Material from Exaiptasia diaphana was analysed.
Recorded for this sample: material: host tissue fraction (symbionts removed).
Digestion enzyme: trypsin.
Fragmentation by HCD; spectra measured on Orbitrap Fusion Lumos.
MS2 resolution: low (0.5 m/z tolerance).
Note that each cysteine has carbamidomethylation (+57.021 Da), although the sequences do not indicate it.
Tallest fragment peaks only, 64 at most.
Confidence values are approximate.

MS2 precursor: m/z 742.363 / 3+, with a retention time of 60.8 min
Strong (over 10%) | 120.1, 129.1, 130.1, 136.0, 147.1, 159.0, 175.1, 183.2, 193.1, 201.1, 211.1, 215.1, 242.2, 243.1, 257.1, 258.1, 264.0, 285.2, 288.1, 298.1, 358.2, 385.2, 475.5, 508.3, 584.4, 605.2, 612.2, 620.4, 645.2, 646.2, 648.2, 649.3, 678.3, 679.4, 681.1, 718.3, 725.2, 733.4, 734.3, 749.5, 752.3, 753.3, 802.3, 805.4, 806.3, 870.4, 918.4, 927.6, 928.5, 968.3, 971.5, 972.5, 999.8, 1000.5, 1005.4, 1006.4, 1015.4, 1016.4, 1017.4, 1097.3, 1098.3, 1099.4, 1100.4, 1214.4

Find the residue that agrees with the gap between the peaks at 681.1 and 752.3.
The match is alanine (A): gap 71.2, residue mass 71.0.

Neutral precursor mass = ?
2224.067 Da, found by subtracting 1.00728 from the m/z and multiplying the difference by 3.

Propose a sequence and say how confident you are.
NTHNDVASEEIPLSLTEAER, 99%

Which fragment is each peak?
175.1 y1
508.3 y9^2
605.2 y5
620.4 y11-H2O^2
645.2 b12-H2O^2
681.1 b6
718.3 y6
752.3 b7
805.4 y7
806.3 y7+i
918.4 y8
968.3 b9
1005.4 y18^2
1015.4 y9
1016.4 y9+i
1097.3 b10
1098.3 b10+i

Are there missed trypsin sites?
None were missed.

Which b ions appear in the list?
b6, b7, b9 and b10.

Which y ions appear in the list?
y1, y5, y6, y7, y8, y9 and y18.